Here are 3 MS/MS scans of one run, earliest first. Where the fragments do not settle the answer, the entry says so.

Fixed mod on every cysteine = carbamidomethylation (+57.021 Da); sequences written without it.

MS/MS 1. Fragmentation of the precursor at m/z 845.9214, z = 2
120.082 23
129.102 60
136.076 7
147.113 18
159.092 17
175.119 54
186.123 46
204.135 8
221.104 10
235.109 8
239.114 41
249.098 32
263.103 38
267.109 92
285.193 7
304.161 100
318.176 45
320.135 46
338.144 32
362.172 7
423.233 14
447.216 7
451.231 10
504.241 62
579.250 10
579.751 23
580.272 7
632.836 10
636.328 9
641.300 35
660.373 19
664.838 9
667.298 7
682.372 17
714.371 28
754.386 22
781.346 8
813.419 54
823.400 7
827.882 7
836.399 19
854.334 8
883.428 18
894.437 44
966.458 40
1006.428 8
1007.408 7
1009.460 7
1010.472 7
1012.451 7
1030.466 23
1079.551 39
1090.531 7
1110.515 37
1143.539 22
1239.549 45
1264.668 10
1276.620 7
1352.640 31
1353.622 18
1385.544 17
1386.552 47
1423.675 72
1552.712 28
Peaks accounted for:
120.082,imm. F
129.102,y1-H2O+
147.113,y1+
186.123,y2-H2O+
204.135,y2+
235.109,a2+
263.103,b2+
285.193,internal VGK
318.176,y4+
362.172,b3+
447.216,y5+
504.241,y6+
632.836,y13-CH4SO++
636.328,y12++
641.300,y7+
660.373,b6+
664.838,y13++
682.372,y14-CH4SO++
714.371,y14++
754.386,y8+
813.419,precursor-CH4SO++
883.428,y9+
1012.451,y10-H2O+
1030.466,y10+
1079.551,y11-CH4SO+
1143.539,y11+
1264.668,y13-CH4SO+
Candidates:
- FDVGKLM[+15.9949]ELHGEGGGK picked at isotope +1 (confidence 99%)
Mods: oxidation on M7 | Calculated monoisotopic mass: 1688.8192 Da | Backbone bonds with an ion: 13 of 15 | Source protein: Small ribosomal subunit protein eS1 (DPMN_115966, A0A9D4KNV9) | Precursor neutral mass: 1689.828 Da (M+1 peak)

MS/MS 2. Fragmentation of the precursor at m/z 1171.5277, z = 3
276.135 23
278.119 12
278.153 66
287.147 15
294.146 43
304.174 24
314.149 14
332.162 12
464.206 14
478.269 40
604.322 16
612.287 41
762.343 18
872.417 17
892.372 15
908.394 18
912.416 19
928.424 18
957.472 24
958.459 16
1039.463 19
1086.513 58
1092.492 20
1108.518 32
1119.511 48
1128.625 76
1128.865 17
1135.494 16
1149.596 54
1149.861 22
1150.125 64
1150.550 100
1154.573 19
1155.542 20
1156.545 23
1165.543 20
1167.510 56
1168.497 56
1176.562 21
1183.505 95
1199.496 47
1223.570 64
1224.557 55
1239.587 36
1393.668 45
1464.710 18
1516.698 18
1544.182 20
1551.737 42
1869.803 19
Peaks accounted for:
278.153,y2+
287.147,b2-NH3+
304.174,b2+
314.149,internal PSF-H2O
332.162,internal PSF
464.206,b3+
478.269,y4+
612.287,y10++
957.472,y8+
1086.513,y9+
1108.518,y20++
1135.494,b9-CH4SO+
1149.861,precursor-CH4SO+++
1199.496,b9+
1223.570,y10+
1393.668,y12+
1464.710,y13+
1551.737,y14+
Candidates:
- FRCPESM[+15.9949]FQPSFLGMESAGIHETTYNSIMK picked at isotope +1 (confidence 85%)
- FRCPESMFQPSFLGM[+15.9949]ESAGIHETTYNSIMK picked at isotope +1 (confidence 5%)
Positional isomers that this scan does not fully resolve.
Mods: oxidation on M7 | Calculated monoisotopic mass: 3510.5717 Da | Backbone bonds with an ion: 12 of 29 | Source protein: Actin (DPMN_146333, A0A9D4F5N1) | Precursor neutral mass: 3511.561 Da (M+1 peak)

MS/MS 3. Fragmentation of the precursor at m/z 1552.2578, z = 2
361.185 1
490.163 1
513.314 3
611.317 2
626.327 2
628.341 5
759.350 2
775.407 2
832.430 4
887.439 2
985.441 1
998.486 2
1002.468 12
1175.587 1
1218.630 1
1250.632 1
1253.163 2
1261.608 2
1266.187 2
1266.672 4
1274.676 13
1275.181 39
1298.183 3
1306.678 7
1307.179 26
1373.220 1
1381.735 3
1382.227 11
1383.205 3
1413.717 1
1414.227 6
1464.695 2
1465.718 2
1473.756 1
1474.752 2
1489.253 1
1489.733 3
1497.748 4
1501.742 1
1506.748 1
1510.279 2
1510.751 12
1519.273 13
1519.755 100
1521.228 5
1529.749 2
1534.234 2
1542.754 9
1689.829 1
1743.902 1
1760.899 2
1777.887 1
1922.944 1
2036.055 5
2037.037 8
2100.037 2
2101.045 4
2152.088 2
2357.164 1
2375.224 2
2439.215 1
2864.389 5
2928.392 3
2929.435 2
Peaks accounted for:
361.185,y3+
490.163,b4+
513.314,internal DIRK
611.317,y6-NH3+
628.341,y6+
759.350,b6+
775.407,y7+
887.439,b7+
985.441,b8-NH3+
1002.468,b8+
1218.630,y23-CH4SO++
1250.632,y23++
1261.608,b10-NH3+
1275.181,y24-CH4SO++
1298.183,y24-H2O++
1307.179,y24++
1382.227,y26-CH4SO++
1414.227,y26++
1464.695,b12+
1519.755,y15-H2O+
1542.754,precursor-H2O++
1760.899,y18-CH4SO+
1777.887,b15+
2037.037,y20-CH4SO+
2101.045,y20+
2864.389,b27-CH4SO+
2928.392,b27+
Candidates:
- CDVDIRKDLYAN[+0.9840]TVLSGGTTM[+15.9949]FPGIADR picked at isotope +1 (confidence 80%)
- CDVDIRKDLYANTVLSGGTTM[+15.9949]FPGIADR picked at isotope +2 (confidence 10%)
A deamidated peptide is hard to tell from a heavier isotope of the unmodified one.
Precursor neutral mass: 3102.501 Da (M+1 peak)

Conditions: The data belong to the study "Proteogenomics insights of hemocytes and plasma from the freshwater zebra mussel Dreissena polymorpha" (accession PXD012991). The sample is from Dreissena polymorpha. enzyme=trypsin. Source instrument: Q Exactive.